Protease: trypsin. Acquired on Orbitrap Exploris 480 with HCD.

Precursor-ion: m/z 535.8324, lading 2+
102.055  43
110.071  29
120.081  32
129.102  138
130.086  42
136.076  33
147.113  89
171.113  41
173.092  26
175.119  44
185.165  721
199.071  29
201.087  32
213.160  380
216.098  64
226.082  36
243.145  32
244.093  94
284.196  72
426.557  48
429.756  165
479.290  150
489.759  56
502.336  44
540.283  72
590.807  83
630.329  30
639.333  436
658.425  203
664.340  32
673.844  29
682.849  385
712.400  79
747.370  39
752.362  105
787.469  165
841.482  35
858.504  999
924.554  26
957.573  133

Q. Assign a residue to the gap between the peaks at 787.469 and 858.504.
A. The two peaks differ by 71.035; this matches alanine (A), residue mass 71.037.

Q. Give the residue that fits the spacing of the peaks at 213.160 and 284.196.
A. The match is alanine (A): gap 71.036, residue mass 71.037.

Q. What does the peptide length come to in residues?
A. It has 10 residues.

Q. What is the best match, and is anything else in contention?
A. IVAEGVNKLK
Match probability: 0.99
Other contenders: none close

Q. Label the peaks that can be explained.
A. 102.06 immonium E, 129.10 y_1-H2O, 130.09 y_1-NH3, 147.11 y_1, 171.11 int(VA), 173.09 int(AE-CO), 185.17 a_2, 201.09 int(AE), 213.16 b_2, 243.15 int(NK), 284.20 b_3, 429.76 y_8^2, 479.29 y_9^2, 502.34 y_4, 658.43 y_6, 787.47 y_7, 841.48 y_8-NH3, 858.50 y_8, 924.55 b_9, 957.57 y_9

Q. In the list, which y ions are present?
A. y1, y4, y6, y7, y8 and y9.

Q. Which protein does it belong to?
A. ABC transporter ATP-binding protein (BT_3407, Q8A298, Bacteroides thetaiotaomicron), residues 183 to 192 (other genes whose proteins hold it: 2).

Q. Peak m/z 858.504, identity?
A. m/z 858.504 is y_8: the last 8 residues (AEGVNKLK), charge 1+.